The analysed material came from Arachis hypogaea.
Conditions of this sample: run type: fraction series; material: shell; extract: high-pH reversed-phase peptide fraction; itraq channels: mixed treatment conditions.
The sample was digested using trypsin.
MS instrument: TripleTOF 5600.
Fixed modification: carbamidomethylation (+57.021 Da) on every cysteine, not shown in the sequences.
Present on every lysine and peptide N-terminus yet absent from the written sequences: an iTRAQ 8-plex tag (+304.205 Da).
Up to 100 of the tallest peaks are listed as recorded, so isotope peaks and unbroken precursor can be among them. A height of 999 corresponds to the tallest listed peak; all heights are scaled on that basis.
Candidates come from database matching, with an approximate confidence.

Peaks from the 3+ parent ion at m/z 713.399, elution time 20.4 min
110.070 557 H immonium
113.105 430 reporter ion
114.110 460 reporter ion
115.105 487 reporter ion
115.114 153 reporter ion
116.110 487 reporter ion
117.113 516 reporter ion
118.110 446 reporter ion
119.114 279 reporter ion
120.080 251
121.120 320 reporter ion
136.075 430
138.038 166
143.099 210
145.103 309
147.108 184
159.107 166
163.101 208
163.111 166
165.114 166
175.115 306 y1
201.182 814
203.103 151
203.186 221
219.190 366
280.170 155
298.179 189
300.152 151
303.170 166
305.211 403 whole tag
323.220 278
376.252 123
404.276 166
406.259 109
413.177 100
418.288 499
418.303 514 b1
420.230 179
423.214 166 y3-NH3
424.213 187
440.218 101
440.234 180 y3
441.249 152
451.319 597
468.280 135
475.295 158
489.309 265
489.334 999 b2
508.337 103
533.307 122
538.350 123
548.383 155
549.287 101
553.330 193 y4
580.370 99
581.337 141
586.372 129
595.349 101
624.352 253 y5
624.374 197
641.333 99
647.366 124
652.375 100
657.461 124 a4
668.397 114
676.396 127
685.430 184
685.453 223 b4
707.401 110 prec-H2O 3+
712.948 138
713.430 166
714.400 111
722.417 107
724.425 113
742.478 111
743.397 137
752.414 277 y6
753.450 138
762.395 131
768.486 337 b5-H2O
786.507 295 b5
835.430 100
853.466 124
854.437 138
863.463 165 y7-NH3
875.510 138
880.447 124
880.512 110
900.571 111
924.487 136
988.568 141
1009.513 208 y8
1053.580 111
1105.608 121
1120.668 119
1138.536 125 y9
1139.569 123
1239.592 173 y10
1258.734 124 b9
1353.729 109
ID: LAPVTLTEEQQAIHQR
Estimated confidence: secure
Calculated monoisotopic mass: 2137.1798 Da; Bond coverage: 13 of 15; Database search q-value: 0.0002; Order taken from the database: P3-V4, H14-Q15